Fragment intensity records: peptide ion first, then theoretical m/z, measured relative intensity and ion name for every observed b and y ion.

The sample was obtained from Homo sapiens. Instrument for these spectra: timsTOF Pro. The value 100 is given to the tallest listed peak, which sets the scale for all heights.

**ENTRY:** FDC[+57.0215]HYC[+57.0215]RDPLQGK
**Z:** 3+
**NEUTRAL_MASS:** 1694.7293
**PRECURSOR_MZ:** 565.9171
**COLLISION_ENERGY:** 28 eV
MZ            abundance [%] Ion
204.134       99            y2+
332.193       28            y3+
487.248       61            y8++
542.330       34            y5+
568.779       69            y9++
577.711       100           b8++
717.324       62            y11++
775.319       57            b12++
1154.414      32            b8+
$$$$

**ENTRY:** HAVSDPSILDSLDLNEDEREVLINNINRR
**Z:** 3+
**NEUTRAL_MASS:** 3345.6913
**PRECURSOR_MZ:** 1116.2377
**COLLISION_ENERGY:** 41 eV
MZ            abundance [%] Ion
308.172       81            b3+
510.231       41            b5+
763.432       49            y12++
807.400       68            b8+
999.030       75            y16++
1035.510      34            b10+
1118.522      37            b20++
1122.543      87            b11+
1419.241      100           y24++
$$$$

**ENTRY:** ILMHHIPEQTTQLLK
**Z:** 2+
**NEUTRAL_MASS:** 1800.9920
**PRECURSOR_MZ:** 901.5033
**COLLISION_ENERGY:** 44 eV
MZ            abundance [%] Ion
260.197       27            y2+
373.281       18            y3+
495.275       23            b4+
501.340       8             y4+
602.387       11            y5+
632.334       32            b5+
703.435       27            y6+
745.418       100           b6+
960.536       13            y8+
1057.589      31            y9+
1099.572      24            b9+
1170.673      34            y10+
1200.619      6             b10+
1301.667      14            b11+
1307.732      14            y11+
$$$$